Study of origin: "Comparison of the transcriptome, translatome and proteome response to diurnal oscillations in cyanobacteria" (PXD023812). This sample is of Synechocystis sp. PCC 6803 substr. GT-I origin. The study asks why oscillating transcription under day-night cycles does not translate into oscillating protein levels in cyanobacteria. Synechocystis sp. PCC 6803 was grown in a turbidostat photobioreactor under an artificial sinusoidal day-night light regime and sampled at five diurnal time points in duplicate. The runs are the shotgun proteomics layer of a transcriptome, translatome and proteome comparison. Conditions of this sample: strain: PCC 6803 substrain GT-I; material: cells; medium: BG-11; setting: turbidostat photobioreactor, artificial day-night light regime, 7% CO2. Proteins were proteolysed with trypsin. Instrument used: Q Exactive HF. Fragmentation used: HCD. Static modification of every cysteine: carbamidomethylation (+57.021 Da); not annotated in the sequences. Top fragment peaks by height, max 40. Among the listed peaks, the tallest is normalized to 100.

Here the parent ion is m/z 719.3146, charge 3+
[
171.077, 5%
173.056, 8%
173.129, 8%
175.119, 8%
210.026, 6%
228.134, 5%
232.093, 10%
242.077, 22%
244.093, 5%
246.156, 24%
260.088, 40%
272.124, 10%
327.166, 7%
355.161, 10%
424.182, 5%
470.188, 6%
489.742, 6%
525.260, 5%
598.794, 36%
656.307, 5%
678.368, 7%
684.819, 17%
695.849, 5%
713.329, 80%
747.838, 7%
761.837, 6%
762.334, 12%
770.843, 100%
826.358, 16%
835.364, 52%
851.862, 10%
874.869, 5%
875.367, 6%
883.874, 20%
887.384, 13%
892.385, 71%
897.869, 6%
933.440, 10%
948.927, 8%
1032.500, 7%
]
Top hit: DGSLNEN(+0.98)GGDFAGQDRFEAR, probability 99%
Modified residues: deamidation on N7
Calculated monoisotopic mass: 2154.9203 Da
Precursor mass error: +0.8 ppm
Cleavages seen: 14 of 19
Protein match: Valine--tRNA ligase (valS, Q55522)
Protein's organism: Synechocystis sp.
Measured neutral mass: 2154.922 Da
Residues whose order the peaks leave open: D1-G2, G13-D15, R16-E18
Identified fragments:
173.06 b_2
175.12 y_1
228.13 internal LN
232.09 a_3
242.08 b_3-H2O
244.09 internal NE
246.16 y_2
260.09 b_3
355.16 b_4-H2O
470.19 b_5-NH3
489.74 y_8^2
525.26 y_9^2
598.79 y_10^2
656.31 y_11^2
678.37 y_5
684.82 y_12^2
713.33 y_13^2
761.84 y_14-H2O^2
762.33 y_14-NH3^2
770.84 y_14^2
826.36 y_15-H2O^2
835.36 y_15^2
883.87 y_16-NH3^2
892.39 y_16^2
948.93 y_17^2